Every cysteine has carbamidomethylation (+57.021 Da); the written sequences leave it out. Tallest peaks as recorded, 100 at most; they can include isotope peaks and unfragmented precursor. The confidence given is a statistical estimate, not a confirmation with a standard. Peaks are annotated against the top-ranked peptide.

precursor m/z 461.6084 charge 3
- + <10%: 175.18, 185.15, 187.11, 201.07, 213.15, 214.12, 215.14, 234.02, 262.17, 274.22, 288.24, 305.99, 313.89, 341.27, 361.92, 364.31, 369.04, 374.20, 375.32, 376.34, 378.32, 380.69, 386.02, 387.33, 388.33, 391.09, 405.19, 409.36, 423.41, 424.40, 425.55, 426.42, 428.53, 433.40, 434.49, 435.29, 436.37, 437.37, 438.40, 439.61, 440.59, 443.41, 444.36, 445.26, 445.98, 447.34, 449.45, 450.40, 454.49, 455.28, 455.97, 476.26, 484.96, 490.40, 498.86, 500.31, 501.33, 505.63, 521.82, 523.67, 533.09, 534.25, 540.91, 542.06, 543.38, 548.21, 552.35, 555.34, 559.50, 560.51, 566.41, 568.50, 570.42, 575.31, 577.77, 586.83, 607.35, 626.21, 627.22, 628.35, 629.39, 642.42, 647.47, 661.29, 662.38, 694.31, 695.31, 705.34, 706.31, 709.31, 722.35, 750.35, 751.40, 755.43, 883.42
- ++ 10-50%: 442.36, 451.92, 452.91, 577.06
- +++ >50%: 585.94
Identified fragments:
274.22,y2 +VR
387.33,y3 +L
500.31,y4 +L
628.35,y5 +Q
378.32,b7++
442.36,b8++ +Q
498.86,b9++ +L
555.34,b10++ +L
388.33,y3 isotope
501.33,y4 isotope
629.39,y5 isotope
Sequences that fit:
- GQQLLQSQLLVR - fairly high, 90%
PTMs: none
Precursor mass error: -0.6 ppm
Matched intensity: 13%
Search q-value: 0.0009
Observed mass: 1381.803 Da
Order taken from the database: G1-S7, V11-R12

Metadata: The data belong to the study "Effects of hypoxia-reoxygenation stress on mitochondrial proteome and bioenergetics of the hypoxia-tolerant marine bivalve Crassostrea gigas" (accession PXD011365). Taxon: Magallana gigas. Experimental condition: material: gill mitochondria; extract: phosphoprotein-enriched mitochondrial proteins. Digestion of the proteins employed trypsin. Peptide fragmentation: CID. Fragment masses are of low resolution, good to about 0.5 m/z.